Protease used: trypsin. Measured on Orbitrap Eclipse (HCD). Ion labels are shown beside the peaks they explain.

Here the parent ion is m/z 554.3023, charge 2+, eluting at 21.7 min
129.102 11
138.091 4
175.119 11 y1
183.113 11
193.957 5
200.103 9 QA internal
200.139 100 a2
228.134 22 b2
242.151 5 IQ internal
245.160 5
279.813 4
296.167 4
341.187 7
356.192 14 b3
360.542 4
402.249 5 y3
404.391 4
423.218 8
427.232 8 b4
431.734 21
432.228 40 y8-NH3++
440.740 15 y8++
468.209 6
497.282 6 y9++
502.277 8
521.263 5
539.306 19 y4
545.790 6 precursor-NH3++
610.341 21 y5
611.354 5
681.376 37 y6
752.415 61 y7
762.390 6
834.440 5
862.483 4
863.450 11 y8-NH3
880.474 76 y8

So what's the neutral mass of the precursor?
Neutral mass = 2 × (m/z − 1.00728) = 1106.590 Da.

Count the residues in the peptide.
A total of 10 residues.

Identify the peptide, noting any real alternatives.
NIQAAAHQVR
Confidence in the match: 99%
Runners-up: none close

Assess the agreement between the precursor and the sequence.
Calculated m/z 554.3045 implies an error of -4.0 ppm.

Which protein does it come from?
U3 small nucleolar RNA-associated protein 14-like A (I79_004966, G3H3X5), residues 672 to 681; the same sequence is also encoded elsewhere (other genes: 1).

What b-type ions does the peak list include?
b2, b3 and b4.